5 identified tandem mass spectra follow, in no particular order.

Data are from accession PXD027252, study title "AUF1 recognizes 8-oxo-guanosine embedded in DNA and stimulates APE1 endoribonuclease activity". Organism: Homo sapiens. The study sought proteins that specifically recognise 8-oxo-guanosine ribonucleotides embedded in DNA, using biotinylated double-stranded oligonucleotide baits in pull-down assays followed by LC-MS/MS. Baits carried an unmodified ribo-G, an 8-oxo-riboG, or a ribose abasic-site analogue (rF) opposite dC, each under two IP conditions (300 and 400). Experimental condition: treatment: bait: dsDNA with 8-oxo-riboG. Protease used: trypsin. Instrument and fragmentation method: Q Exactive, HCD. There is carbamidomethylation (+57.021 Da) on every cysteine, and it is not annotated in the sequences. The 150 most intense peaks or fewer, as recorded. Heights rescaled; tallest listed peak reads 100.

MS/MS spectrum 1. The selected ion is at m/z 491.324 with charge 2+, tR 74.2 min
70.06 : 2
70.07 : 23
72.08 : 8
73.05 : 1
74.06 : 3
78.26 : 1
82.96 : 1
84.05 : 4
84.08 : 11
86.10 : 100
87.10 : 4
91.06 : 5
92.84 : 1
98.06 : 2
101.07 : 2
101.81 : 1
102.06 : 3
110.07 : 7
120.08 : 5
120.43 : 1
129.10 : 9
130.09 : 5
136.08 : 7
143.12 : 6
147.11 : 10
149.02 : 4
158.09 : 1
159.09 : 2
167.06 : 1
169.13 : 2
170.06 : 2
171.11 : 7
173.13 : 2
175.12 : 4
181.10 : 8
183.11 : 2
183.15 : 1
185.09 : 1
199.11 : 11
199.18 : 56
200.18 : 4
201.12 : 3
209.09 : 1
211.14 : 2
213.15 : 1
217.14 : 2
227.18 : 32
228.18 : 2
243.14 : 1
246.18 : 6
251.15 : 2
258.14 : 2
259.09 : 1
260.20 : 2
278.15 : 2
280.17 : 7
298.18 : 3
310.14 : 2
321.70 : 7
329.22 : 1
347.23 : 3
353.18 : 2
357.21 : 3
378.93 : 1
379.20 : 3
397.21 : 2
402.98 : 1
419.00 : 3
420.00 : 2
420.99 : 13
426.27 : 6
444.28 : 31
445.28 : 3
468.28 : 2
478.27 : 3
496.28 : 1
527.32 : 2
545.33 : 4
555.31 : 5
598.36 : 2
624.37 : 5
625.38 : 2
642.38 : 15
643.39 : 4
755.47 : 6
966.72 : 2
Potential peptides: {"LLLPTPTVK": "very high"}
Share of listed intensity explained: 76% | Cleavages seen: 7 of 8 | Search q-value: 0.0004 | Residues the ladder does not order: none
Annotated peaks:
- 70.07: imm. P
- 72.08: imm. V
- 74.06: imm. T
- 84.08: imm. K-NH3
- 86.10: imm. L/I
- 87.10: imm. L/I isotope
- 129.10: y1-H2O
- 130.09: y1-NH3
- 147.11: y1
- 171.11: internal PT-CO
- 173.13: internal TV-CO
- 181.10: internal PT-H2O
- 183.11: internal TV-H2O
- 183.15: internal LP-CO
- 199.11: internal PT
- 199.18: a2
- 200.18: a2 isotope
- 201.12: internal TV
- 211.14: internal LP
- 227.18: b2
- 228.18: b2 isotope
- 246.18: y2
- 280.17: internal PTV-H2O
- 298.18: internal PTV
- 321.70: y6++
- 329.22: y3-H2O
- 347.23: y3
- 426.27: y4-H2O
- 444.28: y4
- 445.28: y4 isotope
- 496.28: internal PTPTV
- 527.32: y5-H2O
- 545.33: y5
- 624.37: y6-H2O
- 642.38: y6
- 643.39: y6 isotope
- 755.47: y7

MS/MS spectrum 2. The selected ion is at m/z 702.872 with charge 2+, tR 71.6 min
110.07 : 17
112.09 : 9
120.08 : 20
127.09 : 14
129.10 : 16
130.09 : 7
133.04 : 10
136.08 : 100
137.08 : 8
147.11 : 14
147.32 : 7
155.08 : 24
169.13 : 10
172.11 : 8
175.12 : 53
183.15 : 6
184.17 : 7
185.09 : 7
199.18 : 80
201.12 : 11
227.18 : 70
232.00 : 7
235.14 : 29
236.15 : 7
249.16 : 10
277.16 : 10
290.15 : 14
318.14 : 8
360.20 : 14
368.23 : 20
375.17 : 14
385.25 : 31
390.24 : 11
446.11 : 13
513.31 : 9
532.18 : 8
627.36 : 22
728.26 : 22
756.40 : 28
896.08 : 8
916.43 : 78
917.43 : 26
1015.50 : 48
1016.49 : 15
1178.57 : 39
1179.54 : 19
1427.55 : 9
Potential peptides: {"ILYVCENQPLR": "very high"}
Share of listed intensity explained: 66% | Cleavages seen: 8 of 10 | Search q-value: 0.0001 | Residues the ladder does not order: P9-L10
Annotated peaks:
- 112.09: imm. R-NH3
- 133.04: imm. C(cam)
- 136.08: imm. Y
- 137.08: imm. Y isotope
- 175.12: y1
- 199.18: a2
- 227.18: b2
- 249.16: internal LY-CO
- 277.16: internal LY
- 368.23: y3-NH3
- 385.25: y3
- 390.24: b3
- 513.31: y4
- 532.18: internal CENQ
- 627.36: y5
- 756.40: y6
- 916.43: y7
- 917.43: y7 isotope
- 1015.50: y8
- 1178.57: y9

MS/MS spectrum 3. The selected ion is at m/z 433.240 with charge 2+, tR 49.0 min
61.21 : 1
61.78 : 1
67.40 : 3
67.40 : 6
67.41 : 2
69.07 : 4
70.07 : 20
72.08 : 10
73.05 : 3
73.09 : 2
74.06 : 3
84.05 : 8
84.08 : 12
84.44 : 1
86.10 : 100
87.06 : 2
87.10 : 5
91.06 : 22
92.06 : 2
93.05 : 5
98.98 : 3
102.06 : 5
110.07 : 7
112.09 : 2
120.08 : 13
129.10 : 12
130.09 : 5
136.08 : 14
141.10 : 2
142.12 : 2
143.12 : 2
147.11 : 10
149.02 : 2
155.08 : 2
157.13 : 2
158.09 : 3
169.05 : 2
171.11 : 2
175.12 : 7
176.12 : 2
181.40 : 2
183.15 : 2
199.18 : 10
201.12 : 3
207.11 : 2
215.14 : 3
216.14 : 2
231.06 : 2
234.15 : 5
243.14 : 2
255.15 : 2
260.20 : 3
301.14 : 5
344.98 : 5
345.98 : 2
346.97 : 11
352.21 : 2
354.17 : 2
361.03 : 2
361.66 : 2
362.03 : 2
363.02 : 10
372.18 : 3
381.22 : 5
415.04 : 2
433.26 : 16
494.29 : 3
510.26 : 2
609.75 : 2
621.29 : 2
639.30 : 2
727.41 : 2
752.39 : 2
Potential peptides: {"IEELFSK": "very high"}
Share of listed intensity explained: 46% | Cleavages seen: 6 of 6 | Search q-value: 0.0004 | Residues the ladder does not order: none
Annotated peaks:
- 84.05: imm. E-H2O
- 84.08: imm. K-NH3
- 86.10: imm. L/I
- 87.10: imm. L/I isotope
- 102.06: imm. E
- 120.08: imm. F
- 129.10: y1-H2O
- 130.09: y1-NH3
- 147.11: y1
- 215.14: a2
- 216.14: y2-H2O
- 234.15: y2
- 243.14: b2
- 354.17: b3-H2O
- 372.18: b3
- 381.22: y3
- 494.29: y4
- 752.39: y6

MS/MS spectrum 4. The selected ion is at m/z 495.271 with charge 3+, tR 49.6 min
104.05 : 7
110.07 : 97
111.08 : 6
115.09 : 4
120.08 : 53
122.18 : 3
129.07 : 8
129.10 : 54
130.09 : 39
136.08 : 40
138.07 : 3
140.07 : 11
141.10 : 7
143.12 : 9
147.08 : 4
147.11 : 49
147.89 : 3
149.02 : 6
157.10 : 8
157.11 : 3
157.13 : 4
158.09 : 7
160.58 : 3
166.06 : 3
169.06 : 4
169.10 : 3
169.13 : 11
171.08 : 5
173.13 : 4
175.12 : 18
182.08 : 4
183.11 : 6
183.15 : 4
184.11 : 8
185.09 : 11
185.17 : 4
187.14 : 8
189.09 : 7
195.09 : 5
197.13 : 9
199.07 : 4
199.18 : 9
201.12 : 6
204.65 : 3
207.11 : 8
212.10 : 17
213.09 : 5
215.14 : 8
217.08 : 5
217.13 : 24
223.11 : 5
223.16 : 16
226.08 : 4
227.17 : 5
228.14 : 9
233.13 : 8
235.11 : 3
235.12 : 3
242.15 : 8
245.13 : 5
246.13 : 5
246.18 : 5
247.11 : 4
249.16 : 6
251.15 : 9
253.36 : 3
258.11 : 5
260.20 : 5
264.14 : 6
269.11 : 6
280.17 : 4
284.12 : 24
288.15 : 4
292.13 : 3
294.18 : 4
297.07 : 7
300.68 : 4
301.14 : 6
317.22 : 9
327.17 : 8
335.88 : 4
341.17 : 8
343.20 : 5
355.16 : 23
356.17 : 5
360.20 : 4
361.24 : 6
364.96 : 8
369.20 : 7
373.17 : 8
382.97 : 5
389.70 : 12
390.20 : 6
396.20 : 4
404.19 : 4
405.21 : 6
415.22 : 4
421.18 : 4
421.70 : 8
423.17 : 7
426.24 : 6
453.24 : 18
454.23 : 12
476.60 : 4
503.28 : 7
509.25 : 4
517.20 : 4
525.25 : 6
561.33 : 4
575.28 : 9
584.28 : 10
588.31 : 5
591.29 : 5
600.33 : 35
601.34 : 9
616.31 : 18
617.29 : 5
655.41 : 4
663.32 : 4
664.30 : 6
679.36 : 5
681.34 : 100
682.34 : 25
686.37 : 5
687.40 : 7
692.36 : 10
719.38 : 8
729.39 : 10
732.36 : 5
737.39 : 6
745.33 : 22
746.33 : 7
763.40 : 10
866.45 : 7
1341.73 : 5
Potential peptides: {"QTIQYIHPADAVK": "very high"}
Share of listed intensity explained: 40% | Cleavages seen: 7 of 12 | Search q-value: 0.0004 | Residues the ladder does not order: Q1-I3, Q4-I6, A9-D10
Annotated peaks:
- 110.07: imm. H
- 111.08: imm. H isotope
- 129.10: y1-H2O
- 130.09: y1-NH3
- 136.08: imm. Y
- 147.11: y1
- 212.10: b2-H2O
- 213.09: b2-NH3
- 246.18: y2
- 258.11: internal ADA
- 284.12: internal PAD
- 300.68: y6++
- 317.22: y3
- 343.20: b3
- 355.16: internal PADA
- 356.17: internal PADA isotope
- 360.20: y7-H2O++
- 369.20: y7++
- 405.21: internal IQY
- 415.22: y4-NH3
- 453.24: b4-H2O
- 454.23: b4-NH3
- 503.28: y5
- 575.28: b10-H2O++
- 600.33: y6
- 616.31: b5-H2O
- 617.29: b5-NH3
- 719.38: y7-H2O
- 729.39: b6-H2O
- 737.39: y7
- 866.45: b7-H2O

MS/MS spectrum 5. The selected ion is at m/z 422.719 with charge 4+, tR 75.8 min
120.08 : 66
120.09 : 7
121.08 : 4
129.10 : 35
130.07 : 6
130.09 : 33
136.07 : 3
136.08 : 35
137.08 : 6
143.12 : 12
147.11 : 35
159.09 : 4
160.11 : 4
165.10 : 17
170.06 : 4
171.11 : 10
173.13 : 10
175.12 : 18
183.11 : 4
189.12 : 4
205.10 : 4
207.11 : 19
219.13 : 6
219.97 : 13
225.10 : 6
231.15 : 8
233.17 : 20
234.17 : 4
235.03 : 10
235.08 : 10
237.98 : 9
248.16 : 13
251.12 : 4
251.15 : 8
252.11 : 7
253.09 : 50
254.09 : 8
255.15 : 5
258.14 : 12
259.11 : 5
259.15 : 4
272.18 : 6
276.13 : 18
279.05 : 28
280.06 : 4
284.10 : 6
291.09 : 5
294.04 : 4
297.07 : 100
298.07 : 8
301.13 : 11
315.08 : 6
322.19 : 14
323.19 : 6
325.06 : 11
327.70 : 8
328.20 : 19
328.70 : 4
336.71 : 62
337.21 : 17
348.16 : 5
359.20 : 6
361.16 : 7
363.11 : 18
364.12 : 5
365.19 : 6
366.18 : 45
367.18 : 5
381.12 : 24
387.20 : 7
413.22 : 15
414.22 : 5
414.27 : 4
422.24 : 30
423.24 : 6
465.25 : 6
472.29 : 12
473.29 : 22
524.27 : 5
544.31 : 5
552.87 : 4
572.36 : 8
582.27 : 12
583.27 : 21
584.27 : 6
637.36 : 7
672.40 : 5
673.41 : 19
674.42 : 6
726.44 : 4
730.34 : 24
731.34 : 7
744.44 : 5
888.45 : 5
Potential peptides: {"DHLVTAYNHLFETK": "very high"}
Share of listed intensity explained: 31% | Cleavages seen: 8 of 13 | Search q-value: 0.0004 | Residues the ladder does not order: D1-H2, T5-Y7, N8-H9, F11-E12
Annotated peaks:
- 120.08: imm. F
- 121.08: imm. F isotope
- 129.10: y1-H2O
- 130.09: y1-NH3
- 136.08: imm. Y
- 137.08: imm. Y isotope
- 147.11: y1
- 225.10: a2
- 235.08: b2-H2O
- 248.16: y2
- 253.09: b2
- 254.09: b2 isotope
- 348.16: b3-H2O
- 359.20: y3-H2O
- 365.19: internal NHL
- 366.18: b3
- 367.18: b3 isotope
- 465.25: b4
- 524.27: y4
- 637.36: y5
- 888.45: y7